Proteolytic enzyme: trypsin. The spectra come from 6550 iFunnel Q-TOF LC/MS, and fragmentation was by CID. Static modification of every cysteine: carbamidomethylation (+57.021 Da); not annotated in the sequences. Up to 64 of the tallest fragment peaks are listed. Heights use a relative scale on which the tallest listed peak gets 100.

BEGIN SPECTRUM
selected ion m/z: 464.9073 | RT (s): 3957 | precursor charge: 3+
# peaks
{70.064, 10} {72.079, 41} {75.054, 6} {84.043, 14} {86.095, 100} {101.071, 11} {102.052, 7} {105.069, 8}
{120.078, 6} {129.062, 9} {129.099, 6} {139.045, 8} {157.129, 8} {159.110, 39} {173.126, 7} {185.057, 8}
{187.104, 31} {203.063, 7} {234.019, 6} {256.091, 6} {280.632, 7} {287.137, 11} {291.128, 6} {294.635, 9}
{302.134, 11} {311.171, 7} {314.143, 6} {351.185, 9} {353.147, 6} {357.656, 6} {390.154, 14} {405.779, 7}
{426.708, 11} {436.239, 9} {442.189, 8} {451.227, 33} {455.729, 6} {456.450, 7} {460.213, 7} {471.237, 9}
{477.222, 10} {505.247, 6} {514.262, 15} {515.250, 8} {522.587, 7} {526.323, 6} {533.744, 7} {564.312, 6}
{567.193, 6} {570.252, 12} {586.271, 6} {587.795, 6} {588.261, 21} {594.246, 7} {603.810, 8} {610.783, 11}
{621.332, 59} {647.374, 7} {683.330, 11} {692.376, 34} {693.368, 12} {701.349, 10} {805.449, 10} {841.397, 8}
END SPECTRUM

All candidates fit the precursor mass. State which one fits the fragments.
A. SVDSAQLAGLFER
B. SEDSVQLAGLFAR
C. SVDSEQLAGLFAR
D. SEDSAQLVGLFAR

The peptide is SVDSAQLAGLFER (A).

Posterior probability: 99%
Fragment annotation: [(72.079, "V immonium"), (84.043, "E-H2O immonium"), (86.095, "L/I immonium"), (101.071, "Q immonium"), (120.078, "F immonium"), (159.110, "a2"), (187.104, "b2"), (287.137, "y2-NH3"), (302.134, "b3"), (311.171, "y5^2"), (442.189, "b5-H2O"), (451.227, "y3"), (460.213, "b5"), (564.312, "y4"), (570.252, "b6-H2O"), (588.261, "b6"), (603.810, "y11^2"), (621.332, "y5"), (683.330, "b7-H2O"), (692.376, "y6"), (701.349, "b7"), (805.449, "y7")]